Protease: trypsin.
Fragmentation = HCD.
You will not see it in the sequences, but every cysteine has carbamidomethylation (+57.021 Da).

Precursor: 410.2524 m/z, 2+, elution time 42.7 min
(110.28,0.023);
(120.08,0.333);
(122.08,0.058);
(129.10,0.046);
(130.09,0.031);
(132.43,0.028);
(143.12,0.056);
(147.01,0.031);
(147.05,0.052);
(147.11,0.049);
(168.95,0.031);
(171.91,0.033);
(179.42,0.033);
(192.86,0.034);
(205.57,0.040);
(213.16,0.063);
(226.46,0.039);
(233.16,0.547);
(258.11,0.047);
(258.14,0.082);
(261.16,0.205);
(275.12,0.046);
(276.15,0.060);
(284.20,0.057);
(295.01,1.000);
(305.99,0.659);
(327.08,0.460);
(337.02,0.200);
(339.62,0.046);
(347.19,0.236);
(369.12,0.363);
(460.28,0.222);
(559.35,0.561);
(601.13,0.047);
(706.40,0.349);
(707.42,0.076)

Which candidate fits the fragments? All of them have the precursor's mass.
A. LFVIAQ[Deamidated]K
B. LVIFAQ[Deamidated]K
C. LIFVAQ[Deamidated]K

A fits best. In terms of matched b and y ions, the counts are 7 for A, 5 for B and 4 for C.

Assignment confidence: 99%
Marked peaks: imm F at 120.08 | y1-H2O at 129.10 | y1-NH3 at 130.09 | y1 at 147.11 | internal VI at 213.16 | a2 at 233.16 | y2-H2O at 258.14 | b2 at 261.16 | y2 at 276.15 | internal VIA at 284.20 | y3 at 347.19 | y4 at 460.28 | y5 at 559.35 | y6 at 706.40